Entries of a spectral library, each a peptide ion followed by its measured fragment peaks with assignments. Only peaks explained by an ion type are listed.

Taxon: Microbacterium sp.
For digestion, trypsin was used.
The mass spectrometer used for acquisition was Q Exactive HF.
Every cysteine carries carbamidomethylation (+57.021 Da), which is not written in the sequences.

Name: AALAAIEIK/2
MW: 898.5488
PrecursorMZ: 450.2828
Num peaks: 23
84.0816 2 immonium K-NH3
86.0971 100 immonium L/I
115.0870 34 a2
129.1024 4 y1-H2O
130.0866 1 y1-NH3
143.0818 28 b2
147.1131 10 y1
157.1339 21 int AL-CO
185.1288 18 int AL
242.1859 1 y2-H2O
243.1341 4 int IE
256.1660 18 b3
260.1975 14 y2
314.1714 7 int AIE
327.2022 2 b4
371.2286 6 y3-H2O
385.2071 11 int AAIE
389.2392 6 y3
427.2548 2 int AIEI
502.3239 6 y4
573.3630 18 y5
644.3992 24 y6
757.4769 7 y7
Match confidence: 99%

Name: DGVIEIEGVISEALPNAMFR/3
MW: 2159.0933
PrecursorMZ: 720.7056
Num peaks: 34
173.0566 4 b2
175.1195 10 y1
183.1125 3 int IS-H2O
187.0717 3 int EG
189.0861 3 int SE-CO
199.0719 3 int SE-H2O
201.1236 2 int IS
212.1024 3 int PN
215.1400 4 int IE-CO
217.0822 10 int SE
243.1348 16 int IE
244.1300 14 a3
272.1241 37 b3
283.1407 9 int PNA
288.1194 9 int SEA
322.1880 3 y2
356.2187 2 int IEI
385.2100 7 b4
399.2228 4 int GVIE
514.2497 10 b5
524.2615 4 y4
627.3399 2 b6
638.3124 4 y5
718.3482 3 y6-NH3
735.3615 100 y6
756.3835 2 b7
813.4025 3 b8
848.4473 12 y7
912.4667 7 b9
919.4817 13 y8
1025.5598 3 b10
1048.5178 2 y9
1135.5513 16 y10
1248.6460 8 y11
Match confidence: 99%

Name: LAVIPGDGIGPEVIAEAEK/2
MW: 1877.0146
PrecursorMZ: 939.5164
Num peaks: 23
129.1024 4 y1-H2O
130.0865 2 y1-NH3
147.1131 5 y1
155.0816 4 int PG
157.1341 11 a2
185.1286 84 b2
270.1089 10 int PGD
284.1969 100 b3
327.1296 11 int PGDG
347.1926 4 y3
369.2858 10 a4
381.2513 2 int AVIP
397.2806 2 b4
440.2125 10 int PGDGI
476.2339 2 y4
547.2733 6 y5
660.3536 2 y6
985.5234 8 y9
1042.5443 18 y10
1212.6473 6 y12
1327.6742 2 y13
1464.7303 6 y15-NH3
1481.7568 29 y15
Match confidence: 99%